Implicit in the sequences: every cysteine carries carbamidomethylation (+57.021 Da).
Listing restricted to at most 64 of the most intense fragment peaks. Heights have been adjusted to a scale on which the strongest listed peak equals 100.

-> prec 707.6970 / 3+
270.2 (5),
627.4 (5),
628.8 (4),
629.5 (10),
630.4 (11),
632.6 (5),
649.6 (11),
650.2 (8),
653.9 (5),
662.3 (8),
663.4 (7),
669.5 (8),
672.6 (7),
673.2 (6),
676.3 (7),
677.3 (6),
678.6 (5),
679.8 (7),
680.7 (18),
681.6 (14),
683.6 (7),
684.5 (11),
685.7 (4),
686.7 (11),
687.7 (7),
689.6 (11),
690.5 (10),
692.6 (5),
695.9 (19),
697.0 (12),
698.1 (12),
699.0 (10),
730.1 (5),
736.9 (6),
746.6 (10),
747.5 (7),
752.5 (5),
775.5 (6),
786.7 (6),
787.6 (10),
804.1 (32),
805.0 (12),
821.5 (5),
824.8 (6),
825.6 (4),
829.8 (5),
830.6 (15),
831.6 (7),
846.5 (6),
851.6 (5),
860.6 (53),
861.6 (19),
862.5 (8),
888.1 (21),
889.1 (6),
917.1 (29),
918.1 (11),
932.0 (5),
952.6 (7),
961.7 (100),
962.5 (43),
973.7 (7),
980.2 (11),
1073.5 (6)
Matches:
1. AKFDSTLVGLQDALDDEKR (confidence 0.99)
Elemental formula: C91H149N25O33 | Calculated monoisotopic mass: 2120.0750 Da | Matched intensity: 25% | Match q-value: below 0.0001
Explained peaks: y17²⁺ or y8 (961.7); y16²⁺ (888.1); y15²⁺ (830.6); y11²⁺ (630.4); b12-H2O²⁺ (629.5); b6 (650.2); y5 (662.3); y12²⁺ (679.8); y6 (775.5); y7 (846.5)

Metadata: This one is from Magallana gigas. The study asks how hypoxia-reoxygenation stress changes mitochondrial function and the mitochondrial proteome and phosphoproteome of the hypoxia-tolerant Pacific oyster. Gill mitochondria from oysters exposed to normoxia (control), 24 h hypoxia, or hypoxia followed by 1 h reoxygenation were analysed. Total mitochondrial proteome (n=3 per condition) and phosphoprotein-enriched fractions (n=5 per condition) were measured. Experimental condition: material: gill mitochondria; extract: phosphoprotein-enriched mitochondrial proteins. Proteins were proteolysed with trypsin. Fragment m/z values are accurate only to about 0.5.